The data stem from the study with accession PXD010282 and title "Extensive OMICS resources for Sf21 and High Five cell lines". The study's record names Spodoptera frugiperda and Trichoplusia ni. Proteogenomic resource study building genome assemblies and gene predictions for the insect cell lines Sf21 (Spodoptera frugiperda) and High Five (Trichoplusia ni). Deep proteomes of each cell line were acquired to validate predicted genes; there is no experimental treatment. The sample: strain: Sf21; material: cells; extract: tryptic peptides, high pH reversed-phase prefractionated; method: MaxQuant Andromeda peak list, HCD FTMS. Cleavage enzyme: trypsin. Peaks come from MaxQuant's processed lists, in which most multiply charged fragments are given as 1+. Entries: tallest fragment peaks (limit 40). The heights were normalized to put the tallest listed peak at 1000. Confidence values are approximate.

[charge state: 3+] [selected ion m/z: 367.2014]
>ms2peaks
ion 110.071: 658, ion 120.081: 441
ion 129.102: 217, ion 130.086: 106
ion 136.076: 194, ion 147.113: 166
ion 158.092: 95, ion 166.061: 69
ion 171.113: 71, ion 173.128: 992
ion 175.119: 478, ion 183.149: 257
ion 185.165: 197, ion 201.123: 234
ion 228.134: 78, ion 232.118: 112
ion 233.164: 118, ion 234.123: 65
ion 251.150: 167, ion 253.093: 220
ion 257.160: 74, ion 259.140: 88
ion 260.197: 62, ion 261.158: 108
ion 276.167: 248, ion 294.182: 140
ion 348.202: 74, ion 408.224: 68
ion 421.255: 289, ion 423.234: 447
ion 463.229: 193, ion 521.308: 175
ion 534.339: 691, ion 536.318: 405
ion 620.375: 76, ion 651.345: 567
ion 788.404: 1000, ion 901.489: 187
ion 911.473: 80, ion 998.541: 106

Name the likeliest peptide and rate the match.
* TPLHDLFTR	0.99

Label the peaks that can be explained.
immonium H 110.07 | immonium F 120.08 | y1-NH3 158.09 | a2 171.11 | y1 175.12 | internal LF-CO 233.16 | internal LH 251.15 | internal HD 253.09 | y2-NH3 259.14 | internal LF 261.16 | y2 276.17 | b3-H2O 294.18 | internal PLH 348.20 | y3 423.23 | internal PLHD 463.23 | y4 536.32 | y5 651.35 | y6 788.40 | y7 901.49 | y8 998.54

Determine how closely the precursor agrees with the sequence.
By calculation the m/z is 367.2013, which means an error of +0.2 ppm.

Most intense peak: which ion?
m/z 788.404 = y6; the last 6 residues (HDLFTR), charge 1+.

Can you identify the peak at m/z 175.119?
The peak at m/z 175.119 comes from y1, that is, the last residue (R), charge 1+.